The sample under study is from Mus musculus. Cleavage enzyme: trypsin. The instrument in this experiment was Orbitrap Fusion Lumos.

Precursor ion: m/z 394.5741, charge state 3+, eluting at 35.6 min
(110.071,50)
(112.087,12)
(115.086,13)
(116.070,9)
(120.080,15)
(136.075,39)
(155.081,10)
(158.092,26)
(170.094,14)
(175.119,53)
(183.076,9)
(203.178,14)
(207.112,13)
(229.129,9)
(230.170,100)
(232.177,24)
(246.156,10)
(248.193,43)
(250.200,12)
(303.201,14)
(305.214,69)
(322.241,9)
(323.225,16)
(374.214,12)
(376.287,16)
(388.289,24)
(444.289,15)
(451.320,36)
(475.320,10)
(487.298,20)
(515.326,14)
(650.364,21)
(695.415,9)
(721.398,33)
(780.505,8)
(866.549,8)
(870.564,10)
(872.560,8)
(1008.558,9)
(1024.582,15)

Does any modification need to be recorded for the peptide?
Yes, specifically a TMTpro tag on the N-terminus.

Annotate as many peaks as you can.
{"112.087": "imm(R-NH3)", "136.075": "imm(Y)", "158.092": "y1-NH3", "175.119": "y1", "229.129": "y2-NH3", "246.156": "y2", "305.214": "intact tag", "374.214": "y3", "487.298": "y4", "515.326": "b2-NH3", "650.364": "y5", "695.415": "b3", "721.398": "y6"}

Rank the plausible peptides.
(+304.21)-RAYLQAR (99%)

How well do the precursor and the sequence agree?
Error +0.3 ppm vs. calculated m/z 394.5740.

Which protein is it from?
Fatty acid synthase (Fasn, P19096), residues 1698 to 1704.

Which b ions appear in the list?
b3.